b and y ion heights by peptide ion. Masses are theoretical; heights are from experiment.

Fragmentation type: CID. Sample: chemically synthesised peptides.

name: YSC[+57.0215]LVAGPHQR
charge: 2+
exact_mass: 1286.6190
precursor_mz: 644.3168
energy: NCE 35
idx,mass/charge,relative abundance (%),ion
1,251.103,2,b(2)
2,297.659,1,y(5)^2
3,303.178,8,y(2)
4,333.178,1,y(6)^2
5,382.712,1,y(7)^2
6,411.133,9,b(3)
7,439.254,1,y(8)^2
8,440.236,2,y(3)
9,493.232,1,b(9)^2
10,519.269,26,y(9)^2
11,524.217,13,b(4)
12,537.289,24,y(4)
13,557.261,1,b(10)^2
14,562.785,12,y(10)^2
15,594.311,81,y(5)
16,623.286,15,b(5)
17,665.348,100,y(6)
18,694.323,11,b(6)
19,751.344,5,b(7)
20,764.416,44,y(7)
21,848.397,1,b(8)
22,877.500,15,y(8)
23,985.456,9,b(9)
24,1037.531,4,y(9)
25,1113.515,5,b(10)
26,1124.563,1,y(10)
//

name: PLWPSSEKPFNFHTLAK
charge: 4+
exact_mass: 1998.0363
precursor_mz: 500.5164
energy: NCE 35
idx,mass/charge,relative abundance (%),ion
1,147.113,2,y(1)
2,166.121,1,y(3)^2
3,190.452,1,y(5)^3
4,211.144,25,b(2)
5,218.150,3,y(2)
6,239.475,3,y(6)^3
7,277.489,2,y(7)^3
8,285.174,6,y(5)^2
9,331.234,6,y(3)
10,358.708,14,y(6)^2
11,358.863,14,y(9)^3
12,397.223,17,b(3)
13,401.561,8,y(10)^3
14,415.730,5,y(7)^2
15,432.282,19,y(4)
16,444.575,4,y(11)^3
17,463.243,6,b(8)^2
18,473.586,12,y(12)^3
19,489.264,13,y(8)^2
20,494.276,8,b(4)
21,511.769,2,b(9)^2
22,523.261,7,b(13)^3
23,534.947,100,y(14)^3
24,537.790,38,y(9)^2
25,556.944,9,b(14)^3
26,569.341,14,y(5)
27,581.308,6,b(5)
28,585.303,38,b(10)^2
29,594.638,7,b(15)^3
30,601.838,8,y(10)^2
31,618.318,29,b(16)^3
32,634.668,8,y(16)^3
33,642.325,5,b(11)^2
34,666.359,7,y(11)^2
35,668.340,2,b(6)
36,709.875,16,y(12)^2
37,715.859,3,b(12)^2
38,716.409,8,y(6)
39,753.391,21,y(13)^2
40,784.388,3,b(13)^2
41,797.383,6,b(7)
42,801.917,88,y(14)^2
43,830.452,6,y(7)
44,834.912,1,b(14)^2
45,891.454,1,b(15)^2
46,894.957,1,y(15)^2
47,925.478,1,b(8)
48,977.520,1,y(8)
49,1022.531,1,b(9)
50,1074.573,4,y(9)
51,1169.599,1,b(10)
52,1202.668,1,y(10)
//

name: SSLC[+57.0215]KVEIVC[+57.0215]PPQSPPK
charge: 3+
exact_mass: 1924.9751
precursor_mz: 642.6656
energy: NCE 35
idx,mass/charge,relative abundance (%),ion
1,214.629,1,y(4)^2
2,244.166,3,y(2)
3,288.155,1,b(3)
4,327.184,2,y(6)^2
5,338.178,1,b(6)^2
6,341.218,7,y(3)
7,375.711,32,y(7)^2
8,402.700,1,b(7)^2
9,428.250,4,y(4)
10,448.186,3,b(4)
11,455.726,29,y(8)^2
12,459.242,10,b(8)^2
13,505.260,10,y(9)^2
14,508.776,32,b(9)^2
15,556.309,2,y(5)
16,561.802,6,y(10)^2
17,576.281,10,b(5)
18,588.791,85,b(10)^2
19,626.324,8,y(11)^2
20,637.318,3,b(11)^2
21,653.362,6,y(6)
22,675.349,7,b(6)
23,685.844,2,b(12)^2
24,739.905,4,y(13)^2
25,750.414,100,y(7)
26,793.389,17,b(14)^2
27,804.392,8,b(7)
28,819.921,6,y(14)^2
29,841.916,5,b(15)^2
30,876.463,14,y(15)^2
31,890.442,5,b(16)^2
32,910.445,42,y(8)
33,917.476,19,b(8)
34,1009.514,6,y(9)
35,1016.544,16,b(9)
36,1122.598,1,y(10)
37,1176.575,11,b(10)
38,1273.628,1,b(11)
//

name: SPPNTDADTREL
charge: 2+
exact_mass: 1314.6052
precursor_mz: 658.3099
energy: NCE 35
idx,mass/charge,relative abundance (%),ion
1,185.092,1,b(2)
2,261.145,1,y(2)
3,282.145,2,b(3)
4,396.188,3,b(4)
5,410.196,1,y(7)^2
6,417.246,5,y(3)
7,497.235,5,b(5)
8,518.293,51,y(4)
9,528.241,4,b(10)^2
10,566.267,100,y(10)^2
11,592.763,28,b(11)^2
12,612.262,11,b(6)
13,614.794,74,y(11)^2
14,633.320,11,y(5)
15,683.299,4,b(7)
16,704.357,20,y(6)
17,798.326,25,b(8)
18,819.384,21,y(7)
19,899.374,2,b(9)
20,920.432,18,y(8)
21,1034.475,12,y(9)
22,1055.475,3,b(10)
23,1131.528,86,y(10)
24,1184.518,1,b(11)
25,1228.580,1,y(11)
//

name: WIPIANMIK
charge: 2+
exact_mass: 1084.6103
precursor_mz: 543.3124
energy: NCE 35
idx,mass/charge,relative abundance (%),ion
1,253.144,1,y(4)^2
2,260.197,1,y(2)
3,300.171,28,b(2)
4,345.204,1,y(6)^2
5,391.237,1,y(3)
6,393.731,24,y(7)^2
7,397.223,10,b(3)
8,450.273,1,y(8)^2
9,505.280,1,y(4)
10,510.307,1,b(4)
11,576.317,1,y(5)
12,581.345,1,b(5)
13,689.401,1,y(6)
14,695.388,1,b(6)
15,786.454,100,y(7)
16,826.428,1,b(7)
17,899.538,1,y(8)
18,939.512,1,b(8)
//

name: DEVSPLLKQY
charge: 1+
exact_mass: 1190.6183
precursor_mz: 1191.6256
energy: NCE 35
idx,mass/charge,relative abundance (%),ion
1,344.145,1,b(3)
2,431.177,3,b(4)
3,438.235,17,y(3)
4,528.230,2,b(5)
5,551.319,11,y(4)
6,641.314,13,b(6)
7,664.403,1,y(5)
8,754.398,46,b(7)
9,761.456,65,y(6)
10,848.488,25,y(7)
11,882.493,7,b(8)
12,947.556,14,y(8)
13,1010.552,100,b(9)
14,1076.599,25,y(9)
//

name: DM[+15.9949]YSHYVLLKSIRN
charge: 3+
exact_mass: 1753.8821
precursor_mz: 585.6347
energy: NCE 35
idx,mass/charge,relative abundance (%),ion
1,245.143,1,y(4)^2
2,263.070,10,b(2)
3,289.162,1,y(2)
4,309.190,3,y(5)^2
5,365.732,3,y(6)^2
6,402.246,4,y(3)
7,407.147,2,b(6)^2
8,422.274,5,y(7)^2
9,426.133,4,b(3)
10,489.278,37,y(4)
11,513.165,7,b(4)
12,513.224,7,b(8)^2
13,553.340,65,y(9)^2
14,569.766,7,b(9)^2
15,617.373,21,y(5)
16,621.870,13,y(10)^2
17,633.813,6,b(10)^2
18,650.224,7,b(5)
19,665.385,38,y(11)^2
20,677.329,2,b(11)^2
21,730.457,12,y(6)
22,746.917,100,y(12)^2
23,811.922,5,b(13)^2
24,813.287,5,b(6)
25,820.435,3,y(13)^2
26,843.541,5,y(7)
27,912.356,7,b(7)
28,942.609,2,y(8)
29,1025.440,9,b(8)
30,1105.673,1,y(9)
31,1138.524,7,b(9)
32,1266.619,1,b(10)
//

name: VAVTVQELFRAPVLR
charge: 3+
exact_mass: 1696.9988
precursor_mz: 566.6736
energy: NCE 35
idx,mass/charge,relative abundance (%),ion
1,171.113,7,b(2)
2,175.119,1,y(1)
3,194.139,1,y(3)^2
4,242.666,1,y(4)^2
5,270.181,7,b(3)
6,278.184,1,y(5)^2
7,288.203,1,y(2)
8,356.235,3,y(6)^2
9,371.229,6,b(4)
10,387.271,1,y(3)
11,470.297,5,b(5)
12,484.324,10,y(4)
13,550.832,8,y(9)^2
14,555.361,6,y(5)
15,572.330,3,b(10)^2
16,607.848,4,b(11)^2
17,614.862,29,y(10)^2
18,656.375,1,b(12)^2
19,664.396,25,y(11)^2
20,705.909,4,b(13)^2
21,711.462,1,y(6)
22,714.920,70,y(12)^2
23,727.398,1,b(7)
24,762.451,1,b(14)^2
25,764.454,100,y(13)^2
26,799.972,30,y(14)^2
27,840.483,2,b(8)
28,858.531,1,y(7)
29,971.615,1,y(8)
30,987.551,1,b(9)
31,1143.652,1,b(10)
32,1214.689,1,b(11)
33,1311.742,1,b(12)
34,1327.784,1,y(11)
//

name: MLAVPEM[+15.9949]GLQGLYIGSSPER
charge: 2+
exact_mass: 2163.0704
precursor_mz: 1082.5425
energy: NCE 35
idx,mass/charge,relative abundance (%),ion
1,304.162,1,y(2)
2,316.169,5,b(3)
3,401.214,6,y(3)
4,415.237,3,b(4)
5,488.246,5,y(4)
6,512.290,1,b(5)
7,539.780,1,y(10)^2
8,575.278,5,y(5)
9,632.300,24,y(6)
10,641.333,1,b(6)
11,660.351,1,y(12)^2
12,745.384,11,y(7)
13,762.380,1,y(14)^2
14,788.368,4,b(7)
15,845.390,2,b(8)
16,875.427,100,y(16)^2
17,908.447,22,y(8)
18,958.474,6,b(9)
19,960.480,9,y(18)^2
20,1021.531,4,y(9)
21,1078.553,2,y(10)
22,1143.554,1,b(11)
23,1206.611,11,y(11)
24,1256.638,11,b(12)
25,1319.695,1,y(12)
26,1376.717,6,y(13)
27,1419.701,6,b(13)
28,1523.752,3,y(14)
29,1532.785,6,b(14)
30,1589.807,5,b(15)
31,1652.795,1,y(15)
32,1676.839,2,b(16)
33,1749.848,43,y(16)
34,1763.871,4,b(17)
35,1848.916,1,y(17)
36,1860.923,1,b(18)
37,1989.966,2,b(19)
//

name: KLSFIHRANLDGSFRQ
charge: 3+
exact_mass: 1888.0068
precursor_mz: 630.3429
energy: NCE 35
idx,mass/charge,relative abundance (%),ion
1,242.186,3,b(2)
2,269.143,1,y(4)^2
3,295.189,1,b(5)^2
4,303.178,1,y(2)
5,329.218,1,b(3)
6,355.167,1,y(6)^2
7,363.719,1,b(6)^2
8,411.709,1,y(7)^2
9,441.769,1,b(7)^2
10,450.246,2,y(3)
11,476.287,1,b(4)
12,477.288,2,b(8)^2
13,504.249,1,y(9)^2
14,534.309,15,b(9)^2
15,537.278,4,y(4)
16,582.299,16,y(10)^2
17,589.371,4,b(5)
18,590.851,6,b(10)^2
19,594.299,24,y(5)
20,648.365,14,b(11)^2
21,650.829,20,y(11)^2
22,707.371,19,y(12)^2
23,709.326,9,y(6)
24,726.430,5,b(6)
25,780.905,18,y(13)^2
26,793.926,3,b(14)^2
27,822.410,5,y(7)
28,824.421,100,y(14)^2
29,871.976,27,b(15)^2
30,880.963,61,y(15)^2
31,936.453,2,y(8)
32,953.568,1,b(8)
33,1007.490,2,y(9)
34,1067.611,1,b(9)
35,1163.592,1,y(10)
36,1180.695,1,b(10)
37,1300.651,1,y(11)
//

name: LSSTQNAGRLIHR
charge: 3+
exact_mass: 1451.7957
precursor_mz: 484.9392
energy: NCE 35
idx,mass/charge,relative abundance (%),ion
1,156.593,1,y(2)^2
2,175.119,1,y(1)
3,201.123,8,b(2)
4,213.135,1,y(3)^2
5,288.155,1,b(3)
6,312.178,1,y(2)
7,376.238,2,y(6)^2
8,389.203,1,b(4)
9,411.756,3,y(7)^2
10,425.262,1,y(3)
11,458.236,3,b(9)^2
12,468.778,5,y(8)^2
13,514.778,1,b(10)^2
14,517.262,1,b(5)
15,532.807,10,y(9)^2
16,538.346,1,y(4)
17,571.320,1,b(11)^2
18,583.331,8,y(10)^2
19,626.847,100,y(11)^2
20,631.305,4,b(6)
21,639.849,2,b(12)^2
22,670.363,40,y(12)^2
23,694.447,1,y(5)
24,702.342,1,b(7)
25,751.469,1,y(6)
26,759.363,1,b(8)
27,822.506,1,y(7)
28,915.464,1,b(9)
29,936.549,1,y(8)
30,1028.548,1,b(10)
31,1141.632,1,b(11)
32,1165.655,1,y(10)
//